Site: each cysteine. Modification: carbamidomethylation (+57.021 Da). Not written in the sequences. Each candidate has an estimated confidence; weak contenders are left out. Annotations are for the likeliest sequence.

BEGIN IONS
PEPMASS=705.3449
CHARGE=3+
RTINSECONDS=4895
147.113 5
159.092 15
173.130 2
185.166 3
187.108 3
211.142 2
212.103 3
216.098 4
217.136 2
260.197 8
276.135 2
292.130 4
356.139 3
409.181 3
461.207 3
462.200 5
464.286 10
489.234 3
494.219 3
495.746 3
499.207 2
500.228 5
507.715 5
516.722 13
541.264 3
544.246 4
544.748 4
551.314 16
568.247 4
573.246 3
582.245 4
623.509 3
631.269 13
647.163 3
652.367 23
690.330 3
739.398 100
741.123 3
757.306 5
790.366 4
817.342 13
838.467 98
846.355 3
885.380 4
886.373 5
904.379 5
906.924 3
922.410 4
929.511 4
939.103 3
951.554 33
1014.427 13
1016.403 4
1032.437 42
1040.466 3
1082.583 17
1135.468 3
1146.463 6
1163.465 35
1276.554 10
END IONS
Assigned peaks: 739.40 y7 | 838.47 y8 | 1032.44 b8 | 1163.47 b9 | 951.55 y9 | 652.37 y6 | 1082.58 y10 | 551.31 y5 | 159.09 Imm-W | 1014.43 b8-18 | 631.27 b5 | 817.34 b6 | 516.72 b8^2 | 1276.55 b10 | 464.29 y4 | 260.20 y2 | 1146.46 b9-17 | 886.37 b7-18 | 147.11 y1 | 507.72 b8-18^2 | 500.23 b4 | 904.38 b7 | 582.25 b9^2 | 216.10 internal QS | 292.13 internal SGF | 187.11 internal VS | 356.14 internal SHM | 573.25 b9-18^2 | 409.18 b6^2 | 276.14 b2
Plausible peptides: {"FQSHMWSQMLVSTSGFLK": "99%"}
Formula: C96H144N24O26S2; Theoretical neutral mass: 2113.0125 Da; Error: +0.2 ppm; From protein: Transcription initiation factor TFIID subunit 2 (TAF2, Q6P1X5); Protein positions: 488-505; Species: Homo sapiens; Precursor neutral mass: 2113.013 Da; Order not fixed by the main ion series: F1-Q2, S3-H4, G15-F16

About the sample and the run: The sample under study is from Homo sapiens. Proteins were digested with trypsin. Method used for fragmentation: HCD.